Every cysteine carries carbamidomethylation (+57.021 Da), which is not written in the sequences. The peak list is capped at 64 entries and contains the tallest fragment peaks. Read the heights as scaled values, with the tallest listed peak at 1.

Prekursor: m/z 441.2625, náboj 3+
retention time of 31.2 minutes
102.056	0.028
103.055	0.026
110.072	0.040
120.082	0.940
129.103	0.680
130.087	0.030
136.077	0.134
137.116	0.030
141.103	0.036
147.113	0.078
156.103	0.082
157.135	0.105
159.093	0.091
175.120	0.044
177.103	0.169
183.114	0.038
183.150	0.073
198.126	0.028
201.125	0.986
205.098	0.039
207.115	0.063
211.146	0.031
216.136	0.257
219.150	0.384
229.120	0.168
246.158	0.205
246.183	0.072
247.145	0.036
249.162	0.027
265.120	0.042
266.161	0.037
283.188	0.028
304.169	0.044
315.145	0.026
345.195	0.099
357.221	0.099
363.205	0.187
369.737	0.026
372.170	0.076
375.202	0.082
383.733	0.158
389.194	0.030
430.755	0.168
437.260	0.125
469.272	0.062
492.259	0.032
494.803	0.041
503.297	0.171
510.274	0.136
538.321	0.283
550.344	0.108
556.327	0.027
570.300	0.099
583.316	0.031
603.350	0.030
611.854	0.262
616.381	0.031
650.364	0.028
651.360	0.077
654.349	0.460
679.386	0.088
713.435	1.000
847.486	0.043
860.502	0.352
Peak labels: y1 at 175.12; y2 at 246.16; y3 at 375.20; y4 at 503.30; y5 at 616.38; y6 at 713.44; y6(2+) at 357.22; y7 at 860.50; y7(2+) at 430.76; y8(2+) at 494.80; y9(2+) at 538.32; y10(2+) at 611.85; b2 at 247.15; a2 at 219.15; internal PI-28 at 183.15; internal SK-18 at 198.13; internal PI at 211.15; internal SK at 216.14; internal FSK-18 at 345.20; internal FSK at 363.21; internal FSKF at 510.27; Imm-E at 102.06; Imm-F at 120.08
Ranking:
- VFSKFPIKEAR	99%
PTMs: none
Chemical formula: C63H100N16O15
Mass error: +7.8 ppm
Explained intensity: 52%
Bonds covered: 10 of 10
Measured neutral mass: 1320.766 Da
Order not fixed by the main ion series: none

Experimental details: The sample was obtained from Homo sapiens. Recorded for this sample: extract: whole proteome; method: triplex SILAC (light/medium/heavy), basic reversed-phase fractionation, Q Exactive; silac mix: light DMSO, medium lenalidomide 1 uM, heavy lenalidomide 10 uM; fraction: 18. The peptides result from digestion with trypsin. Acquired with HCD fragmentation.